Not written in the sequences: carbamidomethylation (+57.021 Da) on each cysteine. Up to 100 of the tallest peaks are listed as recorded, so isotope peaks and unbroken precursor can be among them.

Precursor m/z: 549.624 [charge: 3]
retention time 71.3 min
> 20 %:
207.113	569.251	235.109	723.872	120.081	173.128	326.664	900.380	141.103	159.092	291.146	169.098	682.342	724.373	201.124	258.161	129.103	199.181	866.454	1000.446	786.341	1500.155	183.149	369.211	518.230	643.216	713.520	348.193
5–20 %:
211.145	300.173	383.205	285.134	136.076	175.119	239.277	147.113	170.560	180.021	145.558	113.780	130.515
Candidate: LSPAFHQALLSFCR (90%)
Modifications: only the fixed ones
Formula: C75H115N21O19S
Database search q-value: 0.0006
Species: Mus musculus
Neutral mass: 1645.850 Da
Stretches of unproven order: L1-S2, P3-A4, F5-Q7, A8-L9, S11-C13
Assignments:
* 175.119 = y1
* 569.251 = y4
* 285.134 = y4²⁺
* 682.342 = y5
* 866.454 = y7
* 723.872 = y12²⁺
* 201.124 = b2
* 369.211 = b4
* 173.128 = a2
* 348.193 = internal LSF
* 120.081 = imm. F
* 724.373 = y12²⁺ isotope

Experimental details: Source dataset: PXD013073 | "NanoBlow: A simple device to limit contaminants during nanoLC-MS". Sample: Mus musculus. Conditions of this sample: material: brain tryptic digest; dose: 100 ng peptide injected. The enzyme used for digestion was trypsin. Spectra were acquired by HCD fragmentation; the instrument was Q Exactive.